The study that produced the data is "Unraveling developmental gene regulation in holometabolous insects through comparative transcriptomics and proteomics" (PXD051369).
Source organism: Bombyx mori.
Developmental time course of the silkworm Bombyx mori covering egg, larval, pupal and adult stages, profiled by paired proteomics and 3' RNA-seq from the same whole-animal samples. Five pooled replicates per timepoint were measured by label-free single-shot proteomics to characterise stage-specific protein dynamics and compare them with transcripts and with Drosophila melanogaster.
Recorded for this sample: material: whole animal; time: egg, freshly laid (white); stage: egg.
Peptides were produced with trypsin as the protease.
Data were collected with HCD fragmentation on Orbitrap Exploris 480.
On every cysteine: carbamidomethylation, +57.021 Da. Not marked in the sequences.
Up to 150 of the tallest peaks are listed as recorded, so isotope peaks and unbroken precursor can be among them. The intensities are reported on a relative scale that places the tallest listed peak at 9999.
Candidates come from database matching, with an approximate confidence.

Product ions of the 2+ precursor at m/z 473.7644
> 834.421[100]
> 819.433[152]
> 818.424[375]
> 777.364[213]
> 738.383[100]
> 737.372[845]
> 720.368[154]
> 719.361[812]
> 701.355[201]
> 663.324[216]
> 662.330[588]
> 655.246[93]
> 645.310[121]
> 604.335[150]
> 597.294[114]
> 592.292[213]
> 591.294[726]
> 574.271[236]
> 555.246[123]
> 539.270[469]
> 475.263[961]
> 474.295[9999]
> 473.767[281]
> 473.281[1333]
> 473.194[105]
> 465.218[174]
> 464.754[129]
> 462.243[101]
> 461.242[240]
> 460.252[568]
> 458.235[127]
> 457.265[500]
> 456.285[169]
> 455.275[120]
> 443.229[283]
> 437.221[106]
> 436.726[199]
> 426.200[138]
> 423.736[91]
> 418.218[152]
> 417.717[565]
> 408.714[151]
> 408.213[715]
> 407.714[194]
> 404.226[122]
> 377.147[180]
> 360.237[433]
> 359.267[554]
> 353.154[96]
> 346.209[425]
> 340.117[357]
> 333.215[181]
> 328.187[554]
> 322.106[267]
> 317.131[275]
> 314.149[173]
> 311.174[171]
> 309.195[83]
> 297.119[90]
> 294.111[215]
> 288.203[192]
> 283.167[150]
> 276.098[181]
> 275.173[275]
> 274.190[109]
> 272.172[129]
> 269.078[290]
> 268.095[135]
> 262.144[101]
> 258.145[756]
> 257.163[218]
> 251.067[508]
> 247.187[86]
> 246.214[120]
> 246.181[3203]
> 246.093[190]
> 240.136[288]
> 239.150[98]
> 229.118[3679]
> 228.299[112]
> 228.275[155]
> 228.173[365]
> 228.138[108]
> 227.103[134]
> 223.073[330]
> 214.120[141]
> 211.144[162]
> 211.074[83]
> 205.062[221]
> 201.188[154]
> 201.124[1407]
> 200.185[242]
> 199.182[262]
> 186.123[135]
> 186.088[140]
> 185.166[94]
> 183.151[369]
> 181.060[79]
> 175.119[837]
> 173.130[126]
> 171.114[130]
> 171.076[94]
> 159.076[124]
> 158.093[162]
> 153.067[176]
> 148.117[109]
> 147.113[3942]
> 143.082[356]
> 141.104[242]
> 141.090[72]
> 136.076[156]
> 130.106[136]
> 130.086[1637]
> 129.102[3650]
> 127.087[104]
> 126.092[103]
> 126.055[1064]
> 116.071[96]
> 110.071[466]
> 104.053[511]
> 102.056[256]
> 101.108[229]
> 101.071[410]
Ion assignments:
- y1+ +K, 147.113
- y2+ +V, 246.181
- y3+ +S, 333.215
- y6+ +AAE, 604.335
- y7+ +D, 719.361
- y8+ +V, 818.424
- b2+ +KV, 228.173
- b7+, 701.355
- y1-H2O+, 129.102
- y1-NH3+, 130.086
- y5-H2O++, 258.145
- b2-NH3+, 211.144
- b6-NH3+, 597.294
- a1+, 101.108
- precursor-H2O++, 464.754
- precursor++, 473.767
- immonium E, 102.056
- y1-H2O+ isotope, 130.106
- y1+ isotope, 148.117
- y2+ isotope, 247.187
- y7+ isotope, 720.368
- y8+ isotope, 819.433
Possible sequences: {"KVDAAESVK": "99%"}
Modifications: none
Formula: C40H71N11O15
Monoisotopic mass: 945.5131 Da
Intensity explained: 29%
Cleavages seen: 6 of 8
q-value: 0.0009
From protein: cAMP-dependent protein kinase (100101210, A5JNM1)
Taxon: Bombyx mori